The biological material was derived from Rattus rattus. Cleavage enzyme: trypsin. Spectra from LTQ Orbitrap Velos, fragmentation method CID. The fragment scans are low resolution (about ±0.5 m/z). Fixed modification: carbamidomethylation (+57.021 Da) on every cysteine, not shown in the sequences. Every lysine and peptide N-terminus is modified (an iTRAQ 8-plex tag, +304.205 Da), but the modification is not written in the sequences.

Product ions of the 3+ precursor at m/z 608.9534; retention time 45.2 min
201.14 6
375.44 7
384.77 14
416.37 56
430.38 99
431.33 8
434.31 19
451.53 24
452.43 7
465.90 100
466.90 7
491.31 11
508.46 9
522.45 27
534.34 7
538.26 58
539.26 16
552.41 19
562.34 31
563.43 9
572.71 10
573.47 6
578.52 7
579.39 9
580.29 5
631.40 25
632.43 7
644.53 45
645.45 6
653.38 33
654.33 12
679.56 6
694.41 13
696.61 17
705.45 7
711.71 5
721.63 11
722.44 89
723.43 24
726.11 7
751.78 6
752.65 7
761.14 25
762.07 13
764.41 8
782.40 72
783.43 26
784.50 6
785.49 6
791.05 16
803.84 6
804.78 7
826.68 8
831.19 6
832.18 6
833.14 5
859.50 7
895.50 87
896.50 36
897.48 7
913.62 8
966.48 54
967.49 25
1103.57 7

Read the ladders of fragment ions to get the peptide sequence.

Given a precursor m/z of 608.9534 and a charge of 3+, the neutral mass equals 1823.838 Da.

The y series is read from the C-terminus and starts from water plus a proton (19.018):
y? 538.26: +519.24 = a gap that could be K(+304.21) + S
y? 653.38: +115.12 = D
y? 782.40: +129.02 = E
y? 895.50: +113.10 = L/I
y? 966.48: +70.98 = A
y? 1103.57: +137.09 = H
The gap from the last y ion to the whole peptide (MH+) is 721.28, which corresponds to an unassigned stretch

b ladder as read from the N-terminus, with a proton (1.007) as the base:
b1 434.31: +433.30 = E with the terminal +304.21
b2 491.31: +57.00 = G
b3 562.34: +71.03 = A
b4 722.44: +160.10 = C(+57.02)
b5 859.50: +137.06 = H

That gives EGACHALED[519.24 Da]; these steps do not settle the rest. Any L could be I.

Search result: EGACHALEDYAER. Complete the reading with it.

Gap 519.24 -> YAER (519.244)
Total: 1823.842 Da calculated, 1823.838 Da from the precursor.

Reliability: 99%
Peak annotations:
* 538.26 = y4
* 653.38 = y5
* 782.40 = y6
* 895.50 = y7
* 966.48 = y8
* 1103.57 = y9
* 552.41 = y9++
* 696.61 = y12++
* 434.31 = b1
* 491.31 = b2
* 562.34 = b3
* 722.44 = b4
* 859.50 = b5
* 430.38 = b5++
* 465.90 = b6++
* 522.45 = b7++
* 644.53 = b9++
* 726.11 = b10++
* 764.41 = y6-H2O
* 534.34 = a3
* 694.41 = a4
* 539.26 = y4 iso1
* 563.43 = b3 iso1
* 654.33 = y5 iso1
* 723.43 = b4 iso1
* 783.43 = y6 iso1
* 896.50 = y7 iso1
* 967.49 = y8 iso1